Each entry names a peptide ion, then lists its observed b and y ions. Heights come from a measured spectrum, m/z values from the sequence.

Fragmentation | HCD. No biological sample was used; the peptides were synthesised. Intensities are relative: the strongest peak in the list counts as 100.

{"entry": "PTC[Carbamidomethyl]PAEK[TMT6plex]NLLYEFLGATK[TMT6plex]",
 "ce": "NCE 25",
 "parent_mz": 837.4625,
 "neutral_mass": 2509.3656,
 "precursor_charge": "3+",
 "mz": [199.108, 359.138, 376.276, 477.323, 507.268, 527.228, 548.361, 564.289, 605.382, 620.831, 635.866, 677.374, 718.466, 758.905, 823.427, 865.534, 896.961, 953.503, 982.013, 994.577, 1013.529, 1017.532, 1068.056, 1076.625, 1156.640, 1157.640, 1240.656, 1270.724, 1353.740],
 "rel": [3.0, 11.0, 21.0, 30.0, 2.0, 2.0, 22.0, 3.0, 100.0, 12.0, 2.0, 26.0, 29.0, 13.0, 36.0, 21.0, 33.0, 46.0, 13.0, 15.0, 3.0, 15.0, 6.0, 24.0, 7.0, 25.0, 3.0, 6.0, 3.0],
 "ann": ["b2", "b3", "y1", "y2", "b7++", "b5", "y3", "b8++", "y4", "b9++", "y9++", "b10++", "y5", "b11++", "b12++", "y6", "b13++", "b14++", "b15++", "y7", "b7", "b16++", "b17++", "y15++", "y16++", "y8", "b9", "y9", "b10"]}

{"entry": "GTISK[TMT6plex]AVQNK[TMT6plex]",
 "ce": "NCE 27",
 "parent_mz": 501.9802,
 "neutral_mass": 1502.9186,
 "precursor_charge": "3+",
 "mz": [159.076, 309.692, 358.729, 359.226, 376.276, 394.247, 394.745, 443.782, 490.319, 573.374, 616.890, 618.377, 673.432, 716.450, 717.446, 787.488, 788.483, 886.556],
 "rel": [3.0, 11.0, 3.0, 7.0, 16.0, 13.0, 5.0, 8.0, 36.0, 11.0, 23.0, 100.0, 6.0, 7.0, 19.0, 14.0, 17.0, 9.0],
 "ann": ["b2", "y3++", "b5++", "y4++", "y1", "b6++", "y5++", "b7++", "y2", "y6++", "y7++", "y3", "y8++", "b5", "y4", "b6", "y5", "b7"]}

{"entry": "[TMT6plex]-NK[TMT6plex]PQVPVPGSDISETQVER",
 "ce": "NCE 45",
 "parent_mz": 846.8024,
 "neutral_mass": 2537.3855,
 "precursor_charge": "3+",
 "mz": [175.119, 304.162, 344.213, 351.239, 399.766, 403.230, 463.795, 513.329, 531.289, 561.855, 611.390, 632.336, 701.471, 761.379, 798.524, 848.411, 926.582, 961.495, 1025.651, 1076.522, 1163.554, 1220.575, 1317.628, 1513.749],
 "rel": [30.0, 4.0, 19.0, 25.0, 8.0, 4.0, 100.0, 23.0, 5.0, 2.0, 3.0, 12.0, 16.0, 4.0, 2.0, 11.0, 15.0, 15.0, 5.0, 2.0, 2.0, 5.0, 9.0, 3.0],
 "ann": ["y1", "y2", "b1", "b2++", "b3++", "y3", "b4++", "b5++", "y4", "b6++", "b7++", "y5", "b2", "y6", "b3", "y7", "b4", "y8", "b5", "y9", "y10", "y11", "y12", "y14"]}

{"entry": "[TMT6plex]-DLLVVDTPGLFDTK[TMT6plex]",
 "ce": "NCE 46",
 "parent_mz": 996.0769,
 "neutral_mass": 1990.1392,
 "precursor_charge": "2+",
 "mz": [345.197, 376.276, 458.281, 477.323, 571.365, 592.350, 670.434, 739.419, 769.502, 884.529, 1006.577],
 "rel": [100.0, 10.0, 57.0, 19.0, 37.0, 3.0, 10.0, 2.0, 2.0, 4.0, 2.0],
 "ann": ["b1", "y1", "b2", "y2", "b3", "y3", "b4", "y4", "b5", "b6", "y7"]}

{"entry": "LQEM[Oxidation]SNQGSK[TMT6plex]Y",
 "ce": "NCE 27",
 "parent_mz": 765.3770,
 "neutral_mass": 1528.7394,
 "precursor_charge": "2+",
 "mz": [242.150, 371.193, 518.228, 539.339, 626.371, 644.806, 674.840, 683.393, 811.451, 847.361, 925.494, 1012.526, 1159.562, 1288.604],
 "rel": [34.8, 21.7, 17.4, 21.7, 30.4, 21.7, 17.4, 100.0, 34.8, 8.7, 30.4, 56.5, 26.1, 43.5],
 "ann": ["b2", "b3", "b4", "y2", "y3", "y9++", "b10++", "y4", "y5", "b7", "y6", "y7", "y8", "y9"]}

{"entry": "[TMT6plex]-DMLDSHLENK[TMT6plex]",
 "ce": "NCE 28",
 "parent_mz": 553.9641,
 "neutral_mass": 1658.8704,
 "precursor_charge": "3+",
 "mz": [376.276, 435.256, 464.723, 478.772, 490.319, 521.265, 585.787, 619.361, 704.349, 732.445, 791.381],
 "rel": [13.3, 13.3, 100.0, 100.0, 46.7, 40.0, 33.3, 80.0, 60.0, 40.0, 26.7],
 "ann": ["y1", "y5++", "b6++", "y6++", "y2", "b7++", "b8++", "y3", "b4", "y4", "b5"]}

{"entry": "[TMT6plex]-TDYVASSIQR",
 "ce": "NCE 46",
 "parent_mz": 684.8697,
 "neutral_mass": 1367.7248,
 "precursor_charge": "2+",
 "mz": [175.119, 303.178, 331.218, 416.262, 446.245, 503.294, 590.326, 609.308, 661.363, 708.377, 760.431, 779.414, 866.446, 923.495, 953.478, 1038.521],
 "rel": [71.0, 10.0, 14.0, 5.0, 100.0, 5.0, 5.0, 76.0, 7.0, 45.0, 4.0, 23.0, 11.0, 19.0, 3.0, 3.0],
 "ann": ["y1", "y2", "b1", "y3", "b2", "y4", "y5", "b3", "y6", "b4", "y7", "b5", "b6", "y8", "b7", "y9"]}